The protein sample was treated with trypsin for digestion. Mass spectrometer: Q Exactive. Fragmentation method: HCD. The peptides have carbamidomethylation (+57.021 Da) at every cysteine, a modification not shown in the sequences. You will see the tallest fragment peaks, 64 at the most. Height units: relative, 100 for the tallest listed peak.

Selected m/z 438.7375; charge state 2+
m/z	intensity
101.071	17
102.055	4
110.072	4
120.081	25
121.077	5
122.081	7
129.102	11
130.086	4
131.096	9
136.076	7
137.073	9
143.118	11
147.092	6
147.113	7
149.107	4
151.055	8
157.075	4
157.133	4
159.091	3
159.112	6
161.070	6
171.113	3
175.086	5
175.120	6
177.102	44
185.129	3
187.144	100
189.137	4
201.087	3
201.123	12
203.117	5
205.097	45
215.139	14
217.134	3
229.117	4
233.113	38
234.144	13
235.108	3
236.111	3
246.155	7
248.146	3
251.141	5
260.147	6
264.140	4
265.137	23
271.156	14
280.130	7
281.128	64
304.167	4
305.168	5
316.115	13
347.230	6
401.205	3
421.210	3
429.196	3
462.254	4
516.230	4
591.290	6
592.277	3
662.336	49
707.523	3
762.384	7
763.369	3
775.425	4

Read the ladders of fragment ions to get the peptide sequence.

The precursor at m/z 438.7375 with charge 2+ has a neutral mass of 875.460 Da.

Start at 19.018 (water plus a proton) and follow the y series from the C-terminus:
y1 147.113: +128.095 = K
y2 234.144: +87.031 = S
y3 347.230: +113.086 = L/I
y4 462.254: +115.024 = D
y5 591.290: +129.036 = E
y6 662.336: +71.046 = A
y7 775.425: +113.089 = L/I
End of the y ladder to MH+: 101.04 = T

We match the spectrum to TLAEDLSK, calculated mass 875.460 Da. These steps cannot tell L from I.

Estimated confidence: confident, 99%
Marked peaks: y1 147.113 | y2 234.144 | y3 347.230 | y4 462.254 | y5 591.290 | y6 662.336 | y7 775.425 | b2 215.139 | y1-18 129.102 | y1-17 130.086 | a2 187.144 | int(AED) 316.115 | int(LAED) 429.196 | Imm-E 102.055